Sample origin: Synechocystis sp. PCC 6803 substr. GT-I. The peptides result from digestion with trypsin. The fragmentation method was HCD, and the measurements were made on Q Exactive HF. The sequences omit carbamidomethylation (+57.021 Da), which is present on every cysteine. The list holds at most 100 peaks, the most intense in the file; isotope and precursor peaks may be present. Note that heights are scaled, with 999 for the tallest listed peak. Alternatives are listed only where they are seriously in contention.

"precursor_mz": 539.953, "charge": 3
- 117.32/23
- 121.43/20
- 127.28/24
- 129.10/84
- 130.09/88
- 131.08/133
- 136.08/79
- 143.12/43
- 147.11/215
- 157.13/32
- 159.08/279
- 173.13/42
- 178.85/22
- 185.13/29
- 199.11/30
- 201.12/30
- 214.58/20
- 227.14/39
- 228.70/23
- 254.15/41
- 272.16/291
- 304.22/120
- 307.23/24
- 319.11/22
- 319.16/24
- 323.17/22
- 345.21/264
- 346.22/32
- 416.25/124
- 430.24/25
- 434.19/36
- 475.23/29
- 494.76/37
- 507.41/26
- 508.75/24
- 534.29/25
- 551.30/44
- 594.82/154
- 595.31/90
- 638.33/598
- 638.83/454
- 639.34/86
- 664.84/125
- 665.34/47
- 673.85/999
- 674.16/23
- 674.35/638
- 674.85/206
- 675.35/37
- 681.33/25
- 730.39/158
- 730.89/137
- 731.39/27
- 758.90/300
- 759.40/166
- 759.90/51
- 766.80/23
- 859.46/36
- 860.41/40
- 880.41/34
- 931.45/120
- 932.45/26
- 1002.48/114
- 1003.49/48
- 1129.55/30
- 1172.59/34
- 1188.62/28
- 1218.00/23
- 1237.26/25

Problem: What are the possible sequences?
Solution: TGLASSLEGRTEAPTK
P(correct): 0.99

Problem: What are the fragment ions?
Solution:
ion	m/z
y1-H2O	129.10
y1-NH3	130.09
a2	131.08
y1	147.11
internal-LA-CO	157.13
b2	159.08
internal-SL-CO	173.13
internal-LA	185.13
internal-PT	199.11
internal-SL	201.12
b3-H2O	254.15
b3	272.16
y3	345.21
y3 isotope	346.22
y4	416.25
y9^2+	494.76
y10^2+	551.30
y11^2+	594.82
y11^2+ isotope	595.31
y12^2+	638.33
y12^2+ isotope	638.83
y12^2+ 2nd isotope	639.34
y13-H2O^2+	664.84
y13-H2O^2+ isotope	665.34
y13^2+	673.85
y13^2+ isotope	674.35
y13^2+ 2nd isotope	674.85
y13^2+ 3rd isotope	675.35
y14^2+	730.39
y14^2+ isotope	730.89
y14^2+ 2nd isotope	731.39
y15^2+	758.90
y15^2+ isotope	759.40
y15^2+ 2nd isotope	759.90
y8	859.46
y11	1188.62